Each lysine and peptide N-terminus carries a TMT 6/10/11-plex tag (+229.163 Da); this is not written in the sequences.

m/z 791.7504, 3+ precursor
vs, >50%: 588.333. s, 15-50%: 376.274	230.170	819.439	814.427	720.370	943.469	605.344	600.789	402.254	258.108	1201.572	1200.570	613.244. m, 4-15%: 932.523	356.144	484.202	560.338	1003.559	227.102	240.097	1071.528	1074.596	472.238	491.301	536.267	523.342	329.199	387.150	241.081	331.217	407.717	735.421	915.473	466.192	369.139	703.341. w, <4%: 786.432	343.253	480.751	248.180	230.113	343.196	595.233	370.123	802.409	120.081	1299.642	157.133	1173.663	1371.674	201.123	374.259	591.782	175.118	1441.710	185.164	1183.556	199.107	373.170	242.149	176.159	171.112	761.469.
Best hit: TAWPEEQEVAAIVDNDK
Conf.: 0.99
Next best: none in contention
Calculated mass: 2372.2266 Da; Error: +1.2 ppm; Protein: Eukaryotic translation initiation factor 3 subunit L (eIF3l, Q9VTU4); Species: Drosophila melanogaster
Peak labels:
  376.274 y1
  491.301 y2
  605.344 y3
  720.370 y4
  819.439 y5
  932.523 y6
  1003.559 y7
  1074.596 y8
  1173.663 y9
  331.217 b1
  402.254 b2
  588.333 b3
  814.427 b5
  943.469 b6
  1071.528 b7
  1200.570 b8
  1299.642 b9
  1441.710 b11
  703.341 y4-NH3
  802.409 y5-NH3
  374.259 a2
  560.338 a3
  786.432 a5
  915.473 a6
  171.112 VA internal
  199.107 PE-CO internal
  227.102 PE internal
  230.113 EQ-CO internal
  240.097 EQ-H2O internal
  242.149 VAA internal
  258.108 EQ internal
  356.144 PEE internal
  369.139 EEQ-H2O internal
  387.150 EEQ internal
  484.202 PEEQ internal
  613.244 PEEQE internal
  230.170 tag ion
  1201.572 b8 iso1

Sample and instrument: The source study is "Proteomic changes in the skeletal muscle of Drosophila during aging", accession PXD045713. Sampled organism(s): Drosophila melanogaster. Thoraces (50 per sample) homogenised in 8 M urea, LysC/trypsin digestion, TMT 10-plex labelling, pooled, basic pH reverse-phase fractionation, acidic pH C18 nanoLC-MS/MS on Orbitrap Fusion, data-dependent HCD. Sample details: run type: fraction series; strain: w1118; material: thorax (skeletal muscle), male; mixed conditions: age 1 week and 8 weeks; fraction: 4. Proteolysis was carried out with trypsin. Mass spectrometer Orbitrap Fusion, fragmentation HCD.